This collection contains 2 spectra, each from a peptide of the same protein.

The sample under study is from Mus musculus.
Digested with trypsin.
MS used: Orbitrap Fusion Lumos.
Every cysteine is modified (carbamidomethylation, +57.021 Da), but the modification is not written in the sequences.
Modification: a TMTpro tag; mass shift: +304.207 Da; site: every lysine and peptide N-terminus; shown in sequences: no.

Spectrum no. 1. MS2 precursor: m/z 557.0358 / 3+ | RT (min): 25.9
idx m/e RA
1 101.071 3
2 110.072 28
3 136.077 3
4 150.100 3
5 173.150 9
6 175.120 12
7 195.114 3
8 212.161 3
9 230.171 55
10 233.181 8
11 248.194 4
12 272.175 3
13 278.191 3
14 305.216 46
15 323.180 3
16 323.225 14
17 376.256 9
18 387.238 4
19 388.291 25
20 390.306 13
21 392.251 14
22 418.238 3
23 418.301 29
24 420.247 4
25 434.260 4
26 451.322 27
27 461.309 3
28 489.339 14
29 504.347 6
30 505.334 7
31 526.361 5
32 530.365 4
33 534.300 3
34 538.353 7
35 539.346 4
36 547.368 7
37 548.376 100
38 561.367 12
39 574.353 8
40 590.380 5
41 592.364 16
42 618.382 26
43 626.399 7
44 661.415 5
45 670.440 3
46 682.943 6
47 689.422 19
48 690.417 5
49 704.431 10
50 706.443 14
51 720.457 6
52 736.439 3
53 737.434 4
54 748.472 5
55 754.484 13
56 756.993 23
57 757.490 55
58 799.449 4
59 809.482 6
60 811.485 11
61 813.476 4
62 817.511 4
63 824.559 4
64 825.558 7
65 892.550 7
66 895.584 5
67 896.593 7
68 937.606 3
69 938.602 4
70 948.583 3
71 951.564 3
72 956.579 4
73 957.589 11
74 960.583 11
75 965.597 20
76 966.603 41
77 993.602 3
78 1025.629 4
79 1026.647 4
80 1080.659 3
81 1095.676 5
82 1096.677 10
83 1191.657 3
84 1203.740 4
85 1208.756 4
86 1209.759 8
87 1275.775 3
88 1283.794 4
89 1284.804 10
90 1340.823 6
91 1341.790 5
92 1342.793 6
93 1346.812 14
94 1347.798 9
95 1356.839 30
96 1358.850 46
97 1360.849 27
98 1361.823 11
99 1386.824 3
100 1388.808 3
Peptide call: LAEAKPK
Match confidence: near certain, 99%
Fragment matches:
305.216,whole tag
390.306,a1
418.301,b1
451.322,y1
489.339,b2
526.361,y4 2+
530.365,y2-H2O
548.376,y2
561.367,b5 2+
590.380,a3
618.382,b3
626.399,y6 2+
689.422,b4
704.431,internal AEAK

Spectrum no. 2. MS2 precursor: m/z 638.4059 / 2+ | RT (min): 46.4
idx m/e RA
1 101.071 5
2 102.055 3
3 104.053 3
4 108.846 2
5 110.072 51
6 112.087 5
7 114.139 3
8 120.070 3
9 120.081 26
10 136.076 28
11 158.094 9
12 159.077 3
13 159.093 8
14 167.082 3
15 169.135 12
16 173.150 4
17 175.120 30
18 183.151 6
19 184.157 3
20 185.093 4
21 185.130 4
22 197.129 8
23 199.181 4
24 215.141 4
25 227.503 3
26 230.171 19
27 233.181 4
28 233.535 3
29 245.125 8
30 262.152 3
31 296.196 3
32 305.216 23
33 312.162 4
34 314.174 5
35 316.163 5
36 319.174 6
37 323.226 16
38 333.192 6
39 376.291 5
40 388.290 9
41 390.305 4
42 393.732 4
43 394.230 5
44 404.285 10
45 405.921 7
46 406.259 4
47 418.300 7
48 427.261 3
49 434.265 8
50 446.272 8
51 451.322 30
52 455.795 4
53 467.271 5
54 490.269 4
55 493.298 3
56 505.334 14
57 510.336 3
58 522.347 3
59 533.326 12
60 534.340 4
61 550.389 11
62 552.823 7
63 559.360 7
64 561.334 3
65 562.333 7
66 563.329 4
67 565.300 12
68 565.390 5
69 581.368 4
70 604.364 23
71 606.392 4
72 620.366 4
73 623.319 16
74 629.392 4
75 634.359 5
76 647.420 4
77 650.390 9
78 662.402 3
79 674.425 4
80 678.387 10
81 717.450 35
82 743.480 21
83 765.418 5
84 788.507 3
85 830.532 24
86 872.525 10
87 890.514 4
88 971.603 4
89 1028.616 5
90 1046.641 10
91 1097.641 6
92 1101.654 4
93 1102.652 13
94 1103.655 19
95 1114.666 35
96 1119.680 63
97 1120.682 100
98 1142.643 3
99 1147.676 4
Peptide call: VEAILLASR
Match confidence: near certain, 99%
Fragment matches:
102.055,Imm-E
112.087,Imm-R-NH3
158.094,y1-NH3
175.120,y1
245.125,y2-NH3
262.152,y2
305.216,whole tag
314.174,internal EAI
316.163,y3-NH3
333.192,y3
376.291,a1
404.285,b1
446.272,y4
505.334,a2
533.326,b2
559.360,y5
604.364,b3
629.392,p-H2O 2+
717.450,b4
743.480,y7
830.532,b5
872.525,y8

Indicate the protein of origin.
Disheveled-associated activator of morphogenesis 2 (Daam2, Q80U19).

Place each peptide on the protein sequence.
LAEAKPK (820-826), VEAILLASR (827-835).

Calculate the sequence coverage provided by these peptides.
1% coverage, from 16 of 1115 residues.